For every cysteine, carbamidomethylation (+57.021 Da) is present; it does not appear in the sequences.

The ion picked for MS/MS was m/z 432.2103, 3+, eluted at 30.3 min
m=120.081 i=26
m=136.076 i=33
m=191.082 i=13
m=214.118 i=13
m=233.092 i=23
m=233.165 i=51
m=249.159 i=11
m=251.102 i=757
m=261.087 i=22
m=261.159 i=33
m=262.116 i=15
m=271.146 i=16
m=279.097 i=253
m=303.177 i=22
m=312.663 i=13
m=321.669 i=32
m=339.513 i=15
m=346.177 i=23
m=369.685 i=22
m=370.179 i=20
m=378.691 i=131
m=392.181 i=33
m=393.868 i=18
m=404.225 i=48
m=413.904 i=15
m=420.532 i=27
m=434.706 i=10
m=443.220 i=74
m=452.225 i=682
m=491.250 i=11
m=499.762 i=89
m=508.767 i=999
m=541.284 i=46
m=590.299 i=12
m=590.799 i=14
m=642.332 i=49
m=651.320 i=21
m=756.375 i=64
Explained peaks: y3 at 303.177 | y4 at 404.225 | y5 at 541.284 | y5++ at 271.146 | y6 at 642.332 | y6++ at 321.669 | y7 at 756.375 | y7++ at 378.691 | y8++ at 452.225 | y9++ at 508.767 | y9+++ at 339.513 | y10++ at 590.299 | y10+++ at 393.868 | b2 at 279.097 | b3 at 392.181 | y6-H2O++ at 312.663 | y7-H2O++ at 369.685 | y7-NH3++ at 370.179 | y8-H2O++ at 443.220 | y9-H2O++ at 499.762 | b2-H2O at 261.087 | a2 at 251.102 | internal-LF-CO at 233.165 | internal-LF at 261.159 | internal-FN at 262.116 | immonium F at 120.081 | immonium Y at 136.076 | y10++ isotope at 590.799
What it could be:
- DYLFNTHTGAR (confidence 0.99)
Mods: none
Monoisotopic mass: 1293.6102 Da
Intensity explained: 96%
Bonds covered: 8 of 10
Stretches of unproven order: G9-R11

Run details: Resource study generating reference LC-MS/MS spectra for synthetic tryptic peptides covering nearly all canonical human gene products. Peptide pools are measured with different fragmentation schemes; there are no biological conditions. Fragmented using HCD. Material: synthetic peptides.